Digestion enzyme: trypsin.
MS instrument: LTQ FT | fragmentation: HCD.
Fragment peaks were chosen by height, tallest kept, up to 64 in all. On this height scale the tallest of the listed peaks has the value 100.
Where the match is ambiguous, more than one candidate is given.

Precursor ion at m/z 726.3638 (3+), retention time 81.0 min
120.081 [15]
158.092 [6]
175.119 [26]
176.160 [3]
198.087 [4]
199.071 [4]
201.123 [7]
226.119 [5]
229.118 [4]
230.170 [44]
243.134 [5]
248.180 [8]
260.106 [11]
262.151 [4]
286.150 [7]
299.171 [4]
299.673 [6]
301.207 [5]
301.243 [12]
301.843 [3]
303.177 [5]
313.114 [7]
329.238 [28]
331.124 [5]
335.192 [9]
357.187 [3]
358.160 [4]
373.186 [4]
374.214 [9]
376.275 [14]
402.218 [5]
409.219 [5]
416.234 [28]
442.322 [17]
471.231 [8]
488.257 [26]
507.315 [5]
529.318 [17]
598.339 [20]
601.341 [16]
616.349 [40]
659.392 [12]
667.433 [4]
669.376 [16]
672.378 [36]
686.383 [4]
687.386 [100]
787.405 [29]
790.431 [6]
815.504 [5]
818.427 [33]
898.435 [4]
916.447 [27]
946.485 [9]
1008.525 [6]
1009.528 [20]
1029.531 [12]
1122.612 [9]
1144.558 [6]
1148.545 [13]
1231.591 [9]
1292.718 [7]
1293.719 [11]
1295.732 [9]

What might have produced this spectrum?
[TMT6plex]-ADISAMQSDLEDAINAQR
How sure: high, 99%
Lower-ranked matches: none in contention

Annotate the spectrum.
158.092	y1-NH3
175.119	y1
201.123	internal-IS
229.118	internal-DI
230.170	tag ion
243.134	internal-LE
260.106	internal-MQ
286.150	y2-NH3
299.171	internal-AIN
301.207	b1
303.177	y2
313.114	internal-QSD-H2O
331.124	internal-QSD
357.187	y3-NH3
358.160	internal-DLE
374.214	y3
416.234	b2
471.231	y4-NH3
488.257	y4
529.318	b3
598.339	b4-H2O
601.341	y5
616.349	b4
659.392	a5
669.376	b5-H2O
672.378	y6
687.386	b5
787.405	y7
790.431	a6
818.427	b6
898.435	y8-H2O
916.447	y8
946.485	b7
1029.531	y9
1144.558	y10
1148.545	b9
1231.591	y11

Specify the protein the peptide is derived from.
Paramyosin (A0A286QYA2), residues 655 to 672.

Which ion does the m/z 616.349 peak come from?
The annotation at m/z 616.349 is b4, which stands for the first 4 residues (ADIS), charge 1+.

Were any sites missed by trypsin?
No missed sites.